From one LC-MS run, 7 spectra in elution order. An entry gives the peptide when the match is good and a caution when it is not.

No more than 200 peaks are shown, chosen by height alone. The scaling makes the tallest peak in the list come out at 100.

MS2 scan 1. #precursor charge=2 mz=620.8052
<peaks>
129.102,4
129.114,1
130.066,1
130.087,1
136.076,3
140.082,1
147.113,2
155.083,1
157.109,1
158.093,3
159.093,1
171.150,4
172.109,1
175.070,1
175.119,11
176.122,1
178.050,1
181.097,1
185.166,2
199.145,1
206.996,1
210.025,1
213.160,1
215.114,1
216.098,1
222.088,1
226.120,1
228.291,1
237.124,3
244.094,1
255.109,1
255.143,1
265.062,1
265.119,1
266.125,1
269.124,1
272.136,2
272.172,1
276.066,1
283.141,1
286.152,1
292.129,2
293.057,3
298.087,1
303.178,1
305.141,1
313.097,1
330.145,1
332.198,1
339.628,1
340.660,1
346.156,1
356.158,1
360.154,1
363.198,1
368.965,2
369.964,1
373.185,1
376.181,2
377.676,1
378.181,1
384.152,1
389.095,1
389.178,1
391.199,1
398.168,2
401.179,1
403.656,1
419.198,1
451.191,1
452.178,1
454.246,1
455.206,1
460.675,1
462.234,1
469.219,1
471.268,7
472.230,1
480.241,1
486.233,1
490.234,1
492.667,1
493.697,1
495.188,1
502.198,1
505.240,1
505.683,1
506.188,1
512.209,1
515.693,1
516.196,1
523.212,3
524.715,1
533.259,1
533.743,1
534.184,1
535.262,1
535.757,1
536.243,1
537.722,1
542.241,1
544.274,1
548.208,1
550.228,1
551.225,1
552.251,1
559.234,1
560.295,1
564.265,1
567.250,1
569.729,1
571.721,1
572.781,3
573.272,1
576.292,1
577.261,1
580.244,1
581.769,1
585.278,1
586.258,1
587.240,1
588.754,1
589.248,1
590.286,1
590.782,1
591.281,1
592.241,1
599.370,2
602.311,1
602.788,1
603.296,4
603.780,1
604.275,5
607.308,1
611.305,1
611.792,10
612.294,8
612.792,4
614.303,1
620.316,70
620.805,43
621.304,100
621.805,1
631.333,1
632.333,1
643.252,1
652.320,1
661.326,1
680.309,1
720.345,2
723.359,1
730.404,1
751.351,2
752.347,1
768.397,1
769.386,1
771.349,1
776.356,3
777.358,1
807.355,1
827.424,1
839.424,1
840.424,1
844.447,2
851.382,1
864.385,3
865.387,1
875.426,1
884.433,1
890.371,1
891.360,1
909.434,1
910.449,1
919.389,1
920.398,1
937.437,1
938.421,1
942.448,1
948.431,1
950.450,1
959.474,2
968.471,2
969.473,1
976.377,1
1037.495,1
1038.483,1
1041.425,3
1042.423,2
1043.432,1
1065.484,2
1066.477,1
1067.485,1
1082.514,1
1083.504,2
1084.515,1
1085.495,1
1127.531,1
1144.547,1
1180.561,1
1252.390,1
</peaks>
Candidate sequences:
1) RDEAHAAWQR picked at isotope +1 | 0.99
Modifications: none
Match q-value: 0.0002
Neutral mass: 1239.596 Da (M+1 peak)
Order not shown by the fragments: none
Fragment matches: y1+ 175.12, precursor-NH3++ 611.79, precursor-NH3++ iso1 612.29, precursor-NH3++ iso2 612.79, y1-NH3+ 158.09, b7++ 376.18, b2+ 272.14, b9+ 1065.48, y9+ 1083.50, y8+ 968.47, b7+ 751.35, y7+ 839.42, precursor-H2O++ 611.31, y5+ 631.33, y2-NH3+ 286.15, y1-H2O+ 157.11, b8+ 937.44, b3+ 401.18, y8+ iso1 969.47, y6+ 768.40, b5++ 305.14, b2-NH3+ 255.11, y3-NH3+ 472.23, y7+ iso1 840.42, y9+ iso1 1084.52, imm(W) 159.09, b8++ 469.22, y1+ iso1 176.12, a6+ 652.32, a8+ 909.43, b6++ 340.66, b7+ iso1 752.35, a9+ 1037.50, b6+ 680.31, a1+ 129.11, y2+ 303.18, a7+ 723.36, y9-NH3++ 533.74, b3-NH3+ 384.15, y5+ iso1 632.33, y4+ 560.30, y5-NH3+ 614.30, a3+ 373.19

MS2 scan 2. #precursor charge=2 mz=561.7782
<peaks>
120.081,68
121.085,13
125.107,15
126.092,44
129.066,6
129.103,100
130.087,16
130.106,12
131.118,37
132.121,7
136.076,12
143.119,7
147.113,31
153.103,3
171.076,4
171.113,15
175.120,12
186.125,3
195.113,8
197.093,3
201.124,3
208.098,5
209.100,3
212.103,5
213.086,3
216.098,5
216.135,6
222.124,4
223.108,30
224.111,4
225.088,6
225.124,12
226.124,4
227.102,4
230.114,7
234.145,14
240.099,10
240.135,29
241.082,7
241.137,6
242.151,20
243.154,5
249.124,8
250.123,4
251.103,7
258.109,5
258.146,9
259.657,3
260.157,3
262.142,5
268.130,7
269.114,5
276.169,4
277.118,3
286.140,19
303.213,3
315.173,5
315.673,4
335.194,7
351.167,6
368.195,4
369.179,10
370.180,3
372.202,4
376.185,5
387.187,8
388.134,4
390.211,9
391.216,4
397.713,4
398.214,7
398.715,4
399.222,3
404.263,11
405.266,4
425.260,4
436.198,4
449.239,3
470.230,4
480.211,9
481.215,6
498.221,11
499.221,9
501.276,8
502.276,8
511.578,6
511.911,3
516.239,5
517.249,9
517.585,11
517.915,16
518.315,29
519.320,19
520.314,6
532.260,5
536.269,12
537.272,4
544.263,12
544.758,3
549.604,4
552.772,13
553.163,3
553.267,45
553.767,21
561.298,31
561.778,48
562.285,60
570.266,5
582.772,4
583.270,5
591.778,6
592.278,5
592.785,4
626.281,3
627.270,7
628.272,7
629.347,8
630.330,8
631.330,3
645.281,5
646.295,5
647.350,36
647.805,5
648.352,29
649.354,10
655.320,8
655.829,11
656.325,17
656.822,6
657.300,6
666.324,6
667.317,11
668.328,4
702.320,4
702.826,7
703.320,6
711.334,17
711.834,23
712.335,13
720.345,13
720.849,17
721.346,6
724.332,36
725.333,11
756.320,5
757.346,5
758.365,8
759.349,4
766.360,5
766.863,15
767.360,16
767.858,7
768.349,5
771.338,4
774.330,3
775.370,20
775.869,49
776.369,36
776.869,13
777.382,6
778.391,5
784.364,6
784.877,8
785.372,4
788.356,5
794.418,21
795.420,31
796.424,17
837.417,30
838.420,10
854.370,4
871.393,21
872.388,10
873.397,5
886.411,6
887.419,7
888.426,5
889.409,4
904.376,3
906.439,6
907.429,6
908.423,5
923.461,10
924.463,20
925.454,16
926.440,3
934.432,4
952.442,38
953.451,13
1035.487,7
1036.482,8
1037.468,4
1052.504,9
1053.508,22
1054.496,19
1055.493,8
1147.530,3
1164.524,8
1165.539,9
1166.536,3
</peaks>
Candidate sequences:
1) [Acetyl]-KDLGMSNTSK | 0.90
Modifications: acetylation on the N-terminus
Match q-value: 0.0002
Neutral mass: 1121.542 Da
Order not shown by the fragments: none
Fragment matches: y1-H2O+ 129.10, precursor++ 561.78, precursor-NH3++ 553.27, y9+ 952.44, y7+ 724.33, y1+ 147.11, y8+ 837.42, b8-H2O+ 871.39, precursor-NH3++ iso1 553.77, b2+ 286.14, y1-NH3+ 130.09, b1+ 171.11, y2+ 234.15, y9+ iso1 953.45, precursor-H2O++ 552.77, y1-H2O+ iso1 130.11, y5+ 536.27, y6+ 667.32, y7+ iso1 725.33, y8+ iso1 838.42, b9-NH3++ 480.21, a2+ 258.15, a1+ 143.12, b2-H2O+ 268.13, y3+ 335.19, y2-H2O+ 216.14, b6-NH3+ 657.30, b2-NH3+ 269.11, b5-NH3+ 570.27, b7+ 788.36, y9-H2O+ 934.43, y5+ iso1 537.27, b8+ 889.41, b7-NH3+ 771.34, y4+ 449.24

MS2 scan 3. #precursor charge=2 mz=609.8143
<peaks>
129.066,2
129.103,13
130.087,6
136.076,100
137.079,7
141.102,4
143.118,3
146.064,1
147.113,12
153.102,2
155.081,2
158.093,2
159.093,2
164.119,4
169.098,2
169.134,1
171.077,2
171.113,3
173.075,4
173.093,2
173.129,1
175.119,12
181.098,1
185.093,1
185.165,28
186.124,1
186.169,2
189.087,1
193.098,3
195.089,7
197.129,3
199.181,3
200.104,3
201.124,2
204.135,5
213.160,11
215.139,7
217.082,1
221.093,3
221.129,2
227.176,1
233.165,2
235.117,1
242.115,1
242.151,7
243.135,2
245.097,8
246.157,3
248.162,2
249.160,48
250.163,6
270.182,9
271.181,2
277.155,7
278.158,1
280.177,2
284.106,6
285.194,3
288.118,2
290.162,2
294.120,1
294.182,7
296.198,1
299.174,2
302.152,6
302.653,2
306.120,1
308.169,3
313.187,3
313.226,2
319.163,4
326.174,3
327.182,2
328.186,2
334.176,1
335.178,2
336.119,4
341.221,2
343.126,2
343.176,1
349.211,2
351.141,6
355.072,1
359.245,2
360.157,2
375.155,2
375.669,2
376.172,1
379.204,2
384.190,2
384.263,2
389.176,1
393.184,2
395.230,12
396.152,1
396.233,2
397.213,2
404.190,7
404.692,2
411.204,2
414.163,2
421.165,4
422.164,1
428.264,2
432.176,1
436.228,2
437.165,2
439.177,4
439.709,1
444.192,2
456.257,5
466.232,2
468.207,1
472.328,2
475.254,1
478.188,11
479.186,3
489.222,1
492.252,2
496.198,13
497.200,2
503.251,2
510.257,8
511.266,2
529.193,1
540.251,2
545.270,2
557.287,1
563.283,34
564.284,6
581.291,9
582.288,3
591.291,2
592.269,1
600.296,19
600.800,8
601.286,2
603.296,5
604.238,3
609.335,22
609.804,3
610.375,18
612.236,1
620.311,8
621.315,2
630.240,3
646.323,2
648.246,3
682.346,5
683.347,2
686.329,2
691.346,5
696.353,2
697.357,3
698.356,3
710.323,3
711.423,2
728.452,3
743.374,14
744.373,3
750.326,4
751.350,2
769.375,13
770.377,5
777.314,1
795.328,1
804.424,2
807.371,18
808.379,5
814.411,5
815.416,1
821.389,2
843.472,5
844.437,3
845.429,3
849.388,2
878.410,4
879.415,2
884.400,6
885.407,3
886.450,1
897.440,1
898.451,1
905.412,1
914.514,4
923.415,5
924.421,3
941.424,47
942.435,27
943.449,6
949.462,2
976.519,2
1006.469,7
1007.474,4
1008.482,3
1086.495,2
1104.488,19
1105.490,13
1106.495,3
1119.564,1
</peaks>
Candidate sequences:
1) VLGAAPM[Oxidation]PFD[Carbamidomethyl]K | 0.75
Neutral mass: 1217.614 Da
Fragment matches: y4+ 563.28, a2+ 185.17, y6+ 807.37, y6-CH4SO+ 743.37, y1-H2O+ 129.10, y1+ 147.11, b2+ 213.16, b3+ 270.18, y9+ 1006.47, y6++ 404.19, y4+ iso1 564.28, y1-NH3+ 130.09, y7-CH4SO+ 814.41, y6+ iso1 808.38, y7+ 878.41, y2+ 319.16, y9+ iso1 1007.47, y6-CH4SO+ iso1 744.37, y9+ iso2 1008.48, y5+ 710.32, y5-CH4SO+ 646.32, y4-H2O+ 545.27, a4+ 313.23, b4+ 341.22, a2+ iso1 186.17, y6++ iso1 404.69, y7+ iso1 879.42, y3+ 466.23, y7-CH4SO+ iso1 815.42, y7++ 439.71

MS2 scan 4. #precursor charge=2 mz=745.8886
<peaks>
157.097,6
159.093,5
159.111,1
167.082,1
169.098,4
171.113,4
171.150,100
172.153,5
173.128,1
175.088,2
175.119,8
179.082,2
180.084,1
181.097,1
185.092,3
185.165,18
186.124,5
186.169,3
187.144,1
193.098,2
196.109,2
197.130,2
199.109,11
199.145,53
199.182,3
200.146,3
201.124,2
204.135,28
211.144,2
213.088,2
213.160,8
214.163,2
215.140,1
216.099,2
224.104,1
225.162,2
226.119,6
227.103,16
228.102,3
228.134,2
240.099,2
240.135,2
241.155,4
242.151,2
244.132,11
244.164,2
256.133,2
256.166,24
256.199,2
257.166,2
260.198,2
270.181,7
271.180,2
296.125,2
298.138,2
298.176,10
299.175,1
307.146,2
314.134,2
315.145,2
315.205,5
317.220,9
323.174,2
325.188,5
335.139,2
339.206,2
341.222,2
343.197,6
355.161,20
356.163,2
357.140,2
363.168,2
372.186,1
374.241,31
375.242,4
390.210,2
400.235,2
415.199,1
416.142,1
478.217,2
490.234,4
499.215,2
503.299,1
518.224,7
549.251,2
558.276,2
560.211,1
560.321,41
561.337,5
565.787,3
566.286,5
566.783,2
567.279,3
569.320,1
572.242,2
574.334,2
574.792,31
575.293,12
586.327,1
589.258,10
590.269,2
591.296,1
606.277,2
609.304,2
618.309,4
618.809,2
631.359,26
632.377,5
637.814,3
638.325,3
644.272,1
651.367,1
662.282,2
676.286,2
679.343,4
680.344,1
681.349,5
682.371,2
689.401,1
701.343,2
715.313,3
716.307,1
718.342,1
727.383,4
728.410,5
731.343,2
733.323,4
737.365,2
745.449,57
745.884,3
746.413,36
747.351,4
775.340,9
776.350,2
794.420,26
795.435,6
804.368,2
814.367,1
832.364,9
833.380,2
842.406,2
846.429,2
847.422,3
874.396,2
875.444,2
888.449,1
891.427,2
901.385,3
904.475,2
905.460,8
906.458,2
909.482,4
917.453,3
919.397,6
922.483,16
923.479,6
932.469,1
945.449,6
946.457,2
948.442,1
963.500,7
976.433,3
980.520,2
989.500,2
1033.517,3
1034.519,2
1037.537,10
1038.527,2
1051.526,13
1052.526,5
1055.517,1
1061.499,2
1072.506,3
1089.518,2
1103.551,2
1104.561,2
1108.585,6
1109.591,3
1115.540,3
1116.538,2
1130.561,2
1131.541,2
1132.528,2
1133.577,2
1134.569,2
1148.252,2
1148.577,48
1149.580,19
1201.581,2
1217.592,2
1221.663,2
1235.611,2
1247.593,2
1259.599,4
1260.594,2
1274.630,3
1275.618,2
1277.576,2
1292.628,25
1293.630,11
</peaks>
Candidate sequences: unassigned
Neutral mass: 1489.763 Da

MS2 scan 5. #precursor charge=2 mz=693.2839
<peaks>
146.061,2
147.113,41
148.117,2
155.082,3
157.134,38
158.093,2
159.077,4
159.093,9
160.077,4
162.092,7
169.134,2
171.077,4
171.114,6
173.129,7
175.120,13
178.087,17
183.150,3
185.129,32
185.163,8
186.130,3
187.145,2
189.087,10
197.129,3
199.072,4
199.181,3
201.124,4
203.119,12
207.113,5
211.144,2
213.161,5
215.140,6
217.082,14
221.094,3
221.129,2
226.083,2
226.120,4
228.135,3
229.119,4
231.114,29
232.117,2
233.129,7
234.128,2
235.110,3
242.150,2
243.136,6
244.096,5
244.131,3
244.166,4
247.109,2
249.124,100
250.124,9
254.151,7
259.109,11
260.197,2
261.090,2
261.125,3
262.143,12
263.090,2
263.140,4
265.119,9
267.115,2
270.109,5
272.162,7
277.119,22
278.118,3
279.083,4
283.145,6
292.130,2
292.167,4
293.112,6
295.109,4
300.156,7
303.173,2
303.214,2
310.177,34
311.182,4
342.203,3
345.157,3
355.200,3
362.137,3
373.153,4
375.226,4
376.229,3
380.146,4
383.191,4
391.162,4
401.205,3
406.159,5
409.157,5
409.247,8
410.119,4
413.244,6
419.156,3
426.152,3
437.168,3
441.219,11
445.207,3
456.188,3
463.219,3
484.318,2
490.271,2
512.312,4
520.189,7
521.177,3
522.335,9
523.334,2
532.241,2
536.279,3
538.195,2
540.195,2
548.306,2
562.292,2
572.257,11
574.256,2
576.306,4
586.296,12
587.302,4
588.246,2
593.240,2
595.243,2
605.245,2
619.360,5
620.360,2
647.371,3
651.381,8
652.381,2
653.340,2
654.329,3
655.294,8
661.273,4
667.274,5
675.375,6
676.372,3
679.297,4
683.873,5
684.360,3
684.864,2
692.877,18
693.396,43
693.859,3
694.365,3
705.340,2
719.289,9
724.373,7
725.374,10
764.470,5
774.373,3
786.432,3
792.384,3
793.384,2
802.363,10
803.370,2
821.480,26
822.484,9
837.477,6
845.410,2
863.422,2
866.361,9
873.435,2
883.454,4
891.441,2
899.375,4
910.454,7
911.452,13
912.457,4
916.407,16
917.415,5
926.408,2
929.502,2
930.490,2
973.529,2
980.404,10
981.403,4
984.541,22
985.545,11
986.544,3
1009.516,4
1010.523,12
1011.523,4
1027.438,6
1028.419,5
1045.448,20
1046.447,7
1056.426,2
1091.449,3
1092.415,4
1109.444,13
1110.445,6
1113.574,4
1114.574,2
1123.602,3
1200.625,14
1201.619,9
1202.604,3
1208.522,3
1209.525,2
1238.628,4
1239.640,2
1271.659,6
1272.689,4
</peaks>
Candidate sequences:
1) [Acetyl]-AYENFM[Oxidation]MMYK | 0.80
Neutral mass: 1384.553 Da
Fragment matches: a2+ 249.12, y1+ 147.11, y2+ 310.18, b2+ 277.12, y8-CH4SO+ 1045.45, y7-CH4SO+ 916.41, y8+ 1109.44, b2-H2O+ 259.11, y3+ 441.22, y4+ 572.26, y6-CH4SO+ 802.36, y7+ 980.40, a2+ iso1 250.12, y5+ 719.29, y6+ 866.36, y5-CH4SO+ 655.29, y8-CH4SO+ iso1 1046.45, y8+ iso1 1110.45, b3+ 406.16, int(NFM[Oxidation]) 409.16, b5+ 667.27, y7-CH4SO+ iso1 917.42, y8-NH3+ 1092.42, y2-H2O+ 292.17, int(ENF-H2O) 373.15, y7+ iso1 981.40, y2+ iso1 311.18, int(ENF) 391.16, int(FM[Oxidation]M) 426.15, y8-H2O+ 1091.45, y1+ iso1 148.12, y6-CH4SO+ iso1 803.37, int(NFM[Oxidation]M) 540.20, int(ENFM[Oxidation]) 538.20

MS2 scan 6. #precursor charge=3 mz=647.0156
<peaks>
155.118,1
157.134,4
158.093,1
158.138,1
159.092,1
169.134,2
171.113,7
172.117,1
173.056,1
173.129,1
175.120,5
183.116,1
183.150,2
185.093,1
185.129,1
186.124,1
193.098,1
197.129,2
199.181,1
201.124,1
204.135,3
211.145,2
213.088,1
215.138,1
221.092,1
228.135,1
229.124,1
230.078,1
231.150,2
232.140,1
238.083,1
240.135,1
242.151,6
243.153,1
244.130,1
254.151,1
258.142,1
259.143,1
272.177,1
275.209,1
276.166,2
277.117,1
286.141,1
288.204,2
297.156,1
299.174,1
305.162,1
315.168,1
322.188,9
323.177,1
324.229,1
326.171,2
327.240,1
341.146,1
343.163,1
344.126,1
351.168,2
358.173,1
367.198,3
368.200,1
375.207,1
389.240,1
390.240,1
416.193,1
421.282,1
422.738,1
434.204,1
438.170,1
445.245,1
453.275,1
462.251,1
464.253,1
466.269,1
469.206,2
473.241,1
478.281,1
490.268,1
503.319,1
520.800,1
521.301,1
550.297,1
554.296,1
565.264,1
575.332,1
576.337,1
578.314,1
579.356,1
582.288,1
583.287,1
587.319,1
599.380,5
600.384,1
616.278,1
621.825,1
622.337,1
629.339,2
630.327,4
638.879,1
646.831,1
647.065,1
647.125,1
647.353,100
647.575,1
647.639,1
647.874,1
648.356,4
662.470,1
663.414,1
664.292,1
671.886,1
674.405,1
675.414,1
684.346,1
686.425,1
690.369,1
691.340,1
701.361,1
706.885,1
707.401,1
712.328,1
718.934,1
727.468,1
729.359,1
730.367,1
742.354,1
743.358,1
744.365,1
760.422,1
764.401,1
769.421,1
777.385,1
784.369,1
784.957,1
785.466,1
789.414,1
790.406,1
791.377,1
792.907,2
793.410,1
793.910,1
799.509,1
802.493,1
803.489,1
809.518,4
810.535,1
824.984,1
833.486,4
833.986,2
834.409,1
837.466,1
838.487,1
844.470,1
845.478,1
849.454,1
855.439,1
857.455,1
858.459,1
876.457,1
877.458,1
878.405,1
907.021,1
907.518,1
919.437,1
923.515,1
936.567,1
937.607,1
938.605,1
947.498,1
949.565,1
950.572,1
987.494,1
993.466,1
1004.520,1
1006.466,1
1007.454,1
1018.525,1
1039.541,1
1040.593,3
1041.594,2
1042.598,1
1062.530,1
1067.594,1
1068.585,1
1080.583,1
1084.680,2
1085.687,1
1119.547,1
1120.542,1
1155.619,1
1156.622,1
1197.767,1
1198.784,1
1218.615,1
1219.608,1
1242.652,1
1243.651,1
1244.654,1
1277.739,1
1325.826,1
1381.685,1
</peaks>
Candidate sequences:
1) GIAIGN[Deamidated]GLSDPVHQLVYGK | 0.98
Modifications: deamidation on N6
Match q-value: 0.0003
Protein: Carboxypeptidase (101740973, A0A8R1WLE0)
Neutral mass: 1938.025 Da
Order not shown by the fragments: G1-I2, G7-L8, P11-V12, H13-Q14, G18-K19
Fragment matches: b2+ 171.11, b3+ 242.15, y3+ 367.20, y9+ 1040.59, y2+ 204.14, y15++ 792.91, y9+ iso1 1041.59, y11+ 1242.65, y15++ iso1 793.41, y7+ 844.47, int(GN[Deamidated]G) 230.08, y11+ iso1 1243.65, int(PVHQLV) 674.41, y2-H2O+ 186.12, y9++ 520.80, y13++ 706.89, y17-NH3++ 876.46, y4+ 466.27, y3+ iso1 368.20, y7+ iso1 845.48, y10+ 1155.62, int(IGN[Deamidated]G) 343.16, y9++ iso1 521.30, y15++ iso2 793.91, int(PVHQL) 575.33, y11++ 621.83, y5+ 579.36, b2+ iso1 172.12, b3+ iso1 243.15, y9+ iso2 1042.60, y10+ iso1 1156.62, y7++ 422.74, y14++ 764.40, int(VHQL) 478.28, int(IGN[Deamidated]) 286.14, y11+ iso2 1244.65, int(PVHQ) 462.25, y16++ 849.45, y10++ 578.31, int(PVHQLV) iso1 675.41, int(PVHQL) iso1 576.34

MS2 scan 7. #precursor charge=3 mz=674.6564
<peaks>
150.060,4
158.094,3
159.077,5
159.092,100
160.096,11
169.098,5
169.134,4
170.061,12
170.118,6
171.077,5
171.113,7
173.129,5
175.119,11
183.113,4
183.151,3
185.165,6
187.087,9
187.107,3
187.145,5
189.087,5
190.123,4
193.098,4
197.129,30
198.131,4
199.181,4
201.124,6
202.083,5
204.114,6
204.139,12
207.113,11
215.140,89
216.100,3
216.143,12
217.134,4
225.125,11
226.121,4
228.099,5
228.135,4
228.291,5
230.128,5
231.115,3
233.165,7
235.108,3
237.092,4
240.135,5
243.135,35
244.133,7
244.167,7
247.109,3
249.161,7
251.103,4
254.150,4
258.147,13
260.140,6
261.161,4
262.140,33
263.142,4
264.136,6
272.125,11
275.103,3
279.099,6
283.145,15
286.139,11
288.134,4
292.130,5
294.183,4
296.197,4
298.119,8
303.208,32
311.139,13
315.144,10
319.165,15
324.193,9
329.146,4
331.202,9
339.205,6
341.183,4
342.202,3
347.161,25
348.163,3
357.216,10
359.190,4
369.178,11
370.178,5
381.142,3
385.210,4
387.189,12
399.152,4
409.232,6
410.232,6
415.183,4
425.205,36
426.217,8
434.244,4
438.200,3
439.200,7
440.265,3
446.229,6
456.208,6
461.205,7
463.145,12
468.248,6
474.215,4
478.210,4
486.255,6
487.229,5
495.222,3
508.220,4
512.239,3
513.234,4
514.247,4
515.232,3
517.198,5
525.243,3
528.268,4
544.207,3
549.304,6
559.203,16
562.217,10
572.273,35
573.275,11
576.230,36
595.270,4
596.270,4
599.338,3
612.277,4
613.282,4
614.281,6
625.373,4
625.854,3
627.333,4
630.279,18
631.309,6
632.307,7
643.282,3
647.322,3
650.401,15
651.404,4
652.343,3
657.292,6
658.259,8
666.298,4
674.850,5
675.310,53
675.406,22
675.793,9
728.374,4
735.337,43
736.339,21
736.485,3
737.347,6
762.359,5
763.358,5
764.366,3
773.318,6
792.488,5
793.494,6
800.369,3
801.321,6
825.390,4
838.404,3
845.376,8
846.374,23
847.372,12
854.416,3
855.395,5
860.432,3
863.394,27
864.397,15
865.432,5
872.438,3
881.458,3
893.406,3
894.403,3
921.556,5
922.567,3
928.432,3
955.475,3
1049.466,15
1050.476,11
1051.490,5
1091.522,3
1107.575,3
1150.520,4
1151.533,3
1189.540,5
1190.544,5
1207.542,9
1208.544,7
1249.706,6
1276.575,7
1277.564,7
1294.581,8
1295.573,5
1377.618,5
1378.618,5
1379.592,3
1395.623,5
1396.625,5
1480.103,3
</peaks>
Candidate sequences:
1) EIVN[Deamidated]GITSGTWQYFYDK | 0.95
Modifications: deamidation on N4
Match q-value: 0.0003
Neutral mass: 2020.947 Da
Order not shown by the fragments: E1-I2, N4-G5, D16-K17
Fragment matches: imm(W) 159.09, a2+ 215.14, y5+ 735.34, y3+ 425.21, y4+ 572.27, b2+ 243.14, y2+ 262.14, y6+ 863.39, y6-NH3+ 846.37, y5+ iso1 736.34, y6+ iso1 864.40, int(YF-CO) 283.15, y7+ 1049.47, int(YF) 311.14, int(N[Deamidated]GIT) 387.19, y6-NH3+ iso1 847.37, a2+ iso1 216.14, y7+ iso1 1050.48, int(VN[Deamidated]G) 272.13, imm(W) iso1 160.10, int(N[Deamidated]GI) 286.14, b2-H2O+ 225.13, y4+ iso1 573.28, int(WQ) 315.14, y9+ 1207.54, b3-H2O+ 324.19, y10+ 1294.58, y6-H2O+ 845.38, int(QYF) 439.20, y10-H2O+ 1276.58, y2-H2O+ 244.13, int(GI) 171.11, y9+ iso1 1208.54, int(YD) 279.10, int(TW-CO) 260.14, y5+ iso2 737.35, a5+ 486.26, int(QY-CO) 264.14, y11-H2O+ 1377.62, y11+ iso1 1396.63, y9-H2O+ 1189.54, int(QY) 292.13, y11+ 1395.62, y10+ iso1 1295.57, int(GT) 159.08, int(TS) 189.09, int(TS-H2O) 171.08, y9-H2O+ iso1 1190.54, y11-H2O+ iso1 1378.62, int(WQY) 478.21, b5+ 514.25, int(GITS) 359.19, int(IVN[Deamidated]G) 385.21, b6+ 627.33, y2+ iso1 263.14, int(TW) 288.13, y9-H2O++ 595.27, int(YD-CO) 251.10, y8+ 1150.52, y8+ iso1 1151.53, a6+ 599.34, b3+ 342.20, b9+ 872.44, y7++ 525.24, b10-H2O+ 955.48

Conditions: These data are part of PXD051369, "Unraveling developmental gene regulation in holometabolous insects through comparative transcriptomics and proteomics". The analysed material came from Bombyx mori. The sample: material: whole animal; time: pupa, day 3 post-pupation; stage: pupa. The enzyme used for digestion was trypsin. Run on Orbitrap Exploris 480, fragmented with HCD.